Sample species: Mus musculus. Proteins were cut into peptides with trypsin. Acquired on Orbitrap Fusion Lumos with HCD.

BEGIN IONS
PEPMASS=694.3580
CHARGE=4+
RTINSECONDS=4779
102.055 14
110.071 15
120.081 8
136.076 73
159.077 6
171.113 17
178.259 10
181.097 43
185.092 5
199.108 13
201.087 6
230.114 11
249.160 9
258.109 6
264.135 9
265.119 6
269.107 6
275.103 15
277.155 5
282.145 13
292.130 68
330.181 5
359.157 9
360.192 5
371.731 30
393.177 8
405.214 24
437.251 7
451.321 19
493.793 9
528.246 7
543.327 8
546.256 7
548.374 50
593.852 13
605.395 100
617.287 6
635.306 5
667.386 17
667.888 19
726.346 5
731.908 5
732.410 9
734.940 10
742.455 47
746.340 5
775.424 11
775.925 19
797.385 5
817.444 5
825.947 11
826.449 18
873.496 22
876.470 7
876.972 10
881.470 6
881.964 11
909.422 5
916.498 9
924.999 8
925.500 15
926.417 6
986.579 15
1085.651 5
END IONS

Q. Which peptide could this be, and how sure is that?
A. YQLYTGAEPTTSEFTVLMHGPK[TMTpro]
P(correct): 0.99

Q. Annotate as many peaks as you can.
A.
  605.395 y3
  136.076 Imm-Y
  292.130 b2
  548.374 y2
  742.455 y4
  181.097 int. PT-H2O
  371.731 y4^2
  405.214 b3
  873.496 y5
  667.888 y9^2 iso1
  775.925 y11^2 iso1
  451.321 y1
  826.449 y12^2 iso1
  171.113 int. PT-CO
  667.386 y9^2
  110.071 Imm-H
  986.579 y6
  925.500 y14^2 iso1
  275.103 b2-NH3
  102.055 Imm-E
  199.108 int. PT
  593.852 y8^2
  825.947 y12^2
  230.114 int. TGA
  775.424 y11^2
  876.972 y13^2 iso1
  264.135 a2
  493.793 y6^2
  249.160 int. LY-CO
  359.157 int. TGAE
  924.999 y14^2
  543.327 y7^2
  120.081 Imm-F
  393.177 int. YTGA
  876.470 y13^2
  437.251 y5^2
  159.077 int. TG
  201.087 int. AE
  269.107 int. MH
  265.119 int. YT
  258.109 int. GAE
  277.155 int. LY
  797.385 b7
  731.908 y10^2
  726.346 b6
  1085.651 y7

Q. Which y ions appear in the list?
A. y1, y2, y3, y4, y5, y6, y7, y8, y9, y10, y11, y12, y13 and y14.

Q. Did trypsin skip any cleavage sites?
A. Missed sites: 0.

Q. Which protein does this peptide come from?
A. Sarcalumenin (Srl, Q7TQ48), residues 120 to 141.

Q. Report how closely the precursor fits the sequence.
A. The error is +2.6 ppm, given a calculated m/z of 694.3562.